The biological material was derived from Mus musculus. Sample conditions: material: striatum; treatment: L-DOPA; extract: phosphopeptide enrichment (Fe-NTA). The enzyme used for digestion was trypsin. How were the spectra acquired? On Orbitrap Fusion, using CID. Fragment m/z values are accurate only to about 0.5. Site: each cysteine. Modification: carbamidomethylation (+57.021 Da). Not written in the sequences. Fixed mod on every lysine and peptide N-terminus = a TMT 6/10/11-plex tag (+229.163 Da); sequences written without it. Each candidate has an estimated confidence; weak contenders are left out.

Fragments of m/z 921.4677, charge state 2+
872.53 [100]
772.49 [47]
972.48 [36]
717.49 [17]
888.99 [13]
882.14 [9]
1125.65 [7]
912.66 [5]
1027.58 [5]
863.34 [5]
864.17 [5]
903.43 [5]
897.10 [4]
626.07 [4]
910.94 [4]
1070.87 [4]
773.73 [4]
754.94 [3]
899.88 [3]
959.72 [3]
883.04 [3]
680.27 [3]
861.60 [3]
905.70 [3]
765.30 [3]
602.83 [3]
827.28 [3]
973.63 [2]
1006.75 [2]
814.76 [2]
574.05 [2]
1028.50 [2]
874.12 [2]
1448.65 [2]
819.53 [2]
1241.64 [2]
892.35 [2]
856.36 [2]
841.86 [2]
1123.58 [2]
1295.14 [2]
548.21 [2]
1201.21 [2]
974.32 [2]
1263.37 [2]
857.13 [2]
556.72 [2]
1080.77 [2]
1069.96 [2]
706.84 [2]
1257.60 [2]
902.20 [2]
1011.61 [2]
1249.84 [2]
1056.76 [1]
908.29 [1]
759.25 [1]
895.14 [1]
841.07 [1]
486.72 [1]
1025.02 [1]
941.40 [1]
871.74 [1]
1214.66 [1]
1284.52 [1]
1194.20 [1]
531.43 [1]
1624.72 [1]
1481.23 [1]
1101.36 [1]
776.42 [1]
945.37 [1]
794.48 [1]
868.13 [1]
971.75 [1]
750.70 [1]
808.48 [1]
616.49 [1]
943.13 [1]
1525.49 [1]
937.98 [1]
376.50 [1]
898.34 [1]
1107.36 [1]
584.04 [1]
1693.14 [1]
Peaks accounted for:
m/z 772.49: y5
m/z 1125.65: y8 +GES[+79.9663]
m/z 717.49: b5
m/z 903.43: b7 +GE
m/z 1027.58: y8-H3PO4
m/z 972.48: b8-H3PO4
m/z 1448.65: b12-H2O
m/z 872.53: precursor-H3PO4²⁺
m/z 912.66: precursor-H2O²⁺
m/z 973.63: b8-H3PO4 M+1
m/z 1028.50: y8-H3PO4 M+1
Ranked matches:
#1 SITADGES[+79.9663]PPTTK	0.99
Precursor mass error: -0.9 ppm
Intensity explained: 59%
Neutral mass: 1840.921 Da